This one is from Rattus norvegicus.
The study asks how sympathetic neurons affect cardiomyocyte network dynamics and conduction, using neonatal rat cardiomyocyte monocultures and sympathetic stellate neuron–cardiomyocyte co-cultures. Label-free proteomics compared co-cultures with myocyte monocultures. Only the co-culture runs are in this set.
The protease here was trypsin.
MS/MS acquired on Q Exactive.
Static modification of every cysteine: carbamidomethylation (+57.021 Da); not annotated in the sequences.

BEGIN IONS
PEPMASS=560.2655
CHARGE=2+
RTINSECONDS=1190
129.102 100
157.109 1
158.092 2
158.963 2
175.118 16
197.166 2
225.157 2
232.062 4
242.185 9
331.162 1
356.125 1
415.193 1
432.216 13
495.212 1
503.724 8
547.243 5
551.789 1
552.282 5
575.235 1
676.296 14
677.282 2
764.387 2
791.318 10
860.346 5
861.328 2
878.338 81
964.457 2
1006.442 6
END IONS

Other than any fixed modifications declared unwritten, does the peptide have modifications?
None.

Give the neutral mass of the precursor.
From (m/z − 1.00728) × 2 we get 1118.516 Da.

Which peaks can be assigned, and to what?
y1 +R = 175.118 | y3 +QE = 432.216 | y4 +D = 547.243 | y5 +E = 676.296 | y6 +D = 791.318 | y7 +S = 878.338 | y8 +K = 1006.442 | y8++ = 503.724 | b2 +LK = 242.185 | y1-H2O = 157.109 | y1-NH3 = 158.092 | y3-NH3 = 415.193 | y7-H2O = 860.346 | y7-NH3 = 861.328 | y8-NH3++ = 495.212 | b2-NH3 = 225.157 | int(KSD) = 331.162

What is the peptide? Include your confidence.
LKSDEDQER - firm, 99%

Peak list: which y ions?
y1, y3, y4, y5, y6, y7 and y8.

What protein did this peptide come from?
peptidylprolyl isomerase (Fkbp10, Q5U2V1), residues 574 to 582 (not unique: other genes encoding it, 1).

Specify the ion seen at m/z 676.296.
What appears at m/z 676.296 is y5, namely the last 5 residues (EDQER), charge 1+.